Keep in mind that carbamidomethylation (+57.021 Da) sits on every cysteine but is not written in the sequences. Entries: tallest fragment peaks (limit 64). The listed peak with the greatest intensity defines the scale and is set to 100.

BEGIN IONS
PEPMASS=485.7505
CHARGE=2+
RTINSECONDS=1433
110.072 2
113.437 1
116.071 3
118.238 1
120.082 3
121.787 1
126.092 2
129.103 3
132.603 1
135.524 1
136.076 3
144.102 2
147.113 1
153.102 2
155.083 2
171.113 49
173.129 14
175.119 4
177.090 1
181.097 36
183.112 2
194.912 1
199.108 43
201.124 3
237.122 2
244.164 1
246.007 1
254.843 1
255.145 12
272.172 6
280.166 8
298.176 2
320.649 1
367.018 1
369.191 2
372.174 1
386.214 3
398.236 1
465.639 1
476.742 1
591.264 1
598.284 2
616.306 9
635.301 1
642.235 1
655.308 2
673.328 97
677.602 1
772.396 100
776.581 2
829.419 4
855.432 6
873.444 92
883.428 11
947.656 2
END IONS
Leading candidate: PTVGETNPR (99%)
Theoretical neutral mass: 969.4880 Da
Error: -1.6 ppm
Intensity explained: 88%
Bonds covered: 7 of 8
Organism: Homo sapiens
Order taken from the database: E5-T6
Assigned peaks: 175.12 [y_1], 272.17 [y_2], 386.21 [y_3], 616.31 [y_5], 673.33 [y_6], 772.40 [y_7], 873.44 [y_8], 199.11 [b_2], 298.18 [b_3], 255.15 [y_2-NH3], 369.19 [y_3-NH3], 855.43 [y_8-H2O], 181.10 [b_2-H2O], 280.17 [b_3-H2O], 171.11 [a_2], 476.74 [prec-H2O²⁺], 173.13 [int TV-CO], 183.11 [int TV-H2O], 201.12 [int TV]

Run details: The sample derives from Homo sapiens. Fragmentation | HCD.